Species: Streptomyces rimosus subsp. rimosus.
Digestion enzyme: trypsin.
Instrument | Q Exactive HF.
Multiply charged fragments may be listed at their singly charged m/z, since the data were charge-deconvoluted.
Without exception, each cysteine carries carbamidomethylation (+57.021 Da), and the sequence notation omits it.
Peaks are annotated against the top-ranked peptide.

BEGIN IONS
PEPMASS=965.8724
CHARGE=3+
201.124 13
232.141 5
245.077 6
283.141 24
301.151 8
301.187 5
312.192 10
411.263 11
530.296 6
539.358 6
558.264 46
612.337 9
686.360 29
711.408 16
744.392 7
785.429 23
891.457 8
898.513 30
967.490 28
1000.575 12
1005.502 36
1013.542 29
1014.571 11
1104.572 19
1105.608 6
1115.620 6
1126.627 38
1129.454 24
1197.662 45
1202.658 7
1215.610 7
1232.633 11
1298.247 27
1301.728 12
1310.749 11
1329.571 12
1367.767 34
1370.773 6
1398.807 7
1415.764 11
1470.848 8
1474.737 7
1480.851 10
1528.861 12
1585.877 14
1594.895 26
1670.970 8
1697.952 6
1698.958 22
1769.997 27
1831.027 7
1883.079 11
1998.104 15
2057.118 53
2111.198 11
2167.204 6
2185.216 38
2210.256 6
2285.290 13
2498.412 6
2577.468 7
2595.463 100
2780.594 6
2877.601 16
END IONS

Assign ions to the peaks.
558.264 → y5
686.360 → y6
785.429 → y7
898.513 → y8
1013.542 → y9
1126.627 → y10
1197.662 → y11
1310.749 → y12
1367.767 → y13
1480.851 → y14
1594.895 → y15
1831.027 → y17
2057.118 → y19
2185.216 → y20
2498.412 → y23
2595.463 → y24
1298.247 → y24 2+
2780.594 → y26
301.151 → b3
612.337 → b6
711.408 → b7
1202.658 → b11
1301.728 → b12
1415.764 → b13
1528.861 → b14
1585.877 → b15
1698.958 → b16
1769.997 → b17
1883.079 → b18
1998.104 → b19
2111.198 → b20
2210.256 → b21
2167.204 → y20-H2O
2577.468 → y24-H2O
283.141 → b3-H2O
1670.970 → a16
312.192 → int. PTL
411.263 → int. PTLV
539.358 → int. PTLVK

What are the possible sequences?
{"DGKPTLVKPEHVNLGLAIDLVKPNGDR": "99%"}

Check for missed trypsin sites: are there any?
Missed sites: 0.